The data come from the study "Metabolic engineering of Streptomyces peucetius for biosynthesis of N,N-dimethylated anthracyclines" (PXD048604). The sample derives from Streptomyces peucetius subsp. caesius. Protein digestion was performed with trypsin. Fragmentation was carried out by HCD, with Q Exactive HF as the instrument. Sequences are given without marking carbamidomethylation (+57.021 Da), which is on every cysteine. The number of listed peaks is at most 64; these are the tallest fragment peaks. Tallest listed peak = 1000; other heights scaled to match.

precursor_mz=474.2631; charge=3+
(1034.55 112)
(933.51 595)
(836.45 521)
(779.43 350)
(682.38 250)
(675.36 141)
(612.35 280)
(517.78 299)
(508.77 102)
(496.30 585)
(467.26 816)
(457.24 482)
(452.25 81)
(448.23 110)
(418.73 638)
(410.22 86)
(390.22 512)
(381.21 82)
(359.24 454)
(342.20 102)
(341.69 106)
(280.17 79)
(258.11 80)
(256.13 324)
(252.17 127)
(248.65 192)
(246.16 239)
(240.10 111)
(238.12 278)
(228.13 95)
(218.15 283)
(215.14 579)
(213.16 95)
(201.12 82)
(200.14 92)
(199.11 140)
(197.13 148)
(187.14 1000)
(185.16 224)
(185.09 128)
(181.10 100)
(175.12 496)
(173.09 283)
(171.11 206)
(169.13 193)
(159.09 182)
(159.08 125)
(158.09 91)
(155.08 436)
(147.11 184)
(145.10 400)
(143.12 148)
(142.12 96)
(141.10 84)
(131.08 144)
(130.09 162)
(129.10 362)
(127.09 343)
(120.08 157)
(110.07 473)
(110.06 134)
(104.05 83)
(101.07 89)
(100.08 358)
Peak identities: y(1) +R 175.12 | y(2) +A 246.16 | y(3) +L 359.24 | y(4) +H 496.30 | y(4)++ 248.65 | y(5) +W 682.38 | y(5)++ 341.69 | y(6) +P 779.43 | y(6)++ 390.22 | y(7) +G 836.45 | y(7)++ 418.73 | y(8) +P 933.51 | y(8)++ 467.26 | y(9) +T 1034.55 | y(9)++ 517.78 | b(2) +AT 173.09 | y(1)-NH3 158.09 | y(7)-NH3++ 410.22 | y(9)-H2O++ 508.77 | b(2)-H2O 155.08 | b(3)-H2O 256.13 | a(2) 145.10 | internal TP-CO 171.11 | internal TP-H2O 181.10 | internal TI-CO 187.14 | internal TI-H2O 197.13 | internal TP 199.11 | internal TI 215.14 | immonium H 110.07 | immonium W 159.09
Top hit: ATTITPGPWHLAR - 99%
Mods: none; Elemental formula: C65H101N19O17; Theoretical neutral mass: 1419.7623 Da; Mass error: +3.6 ppm; Protein match: Urease subunit alpha (ureC, A0ABY6I3H3); Location: 174-186; Taxon: Streptomyces peucetius; Measured neutral mass: 1419.767 Da; Order taken from the database: A1-T2, T3-I4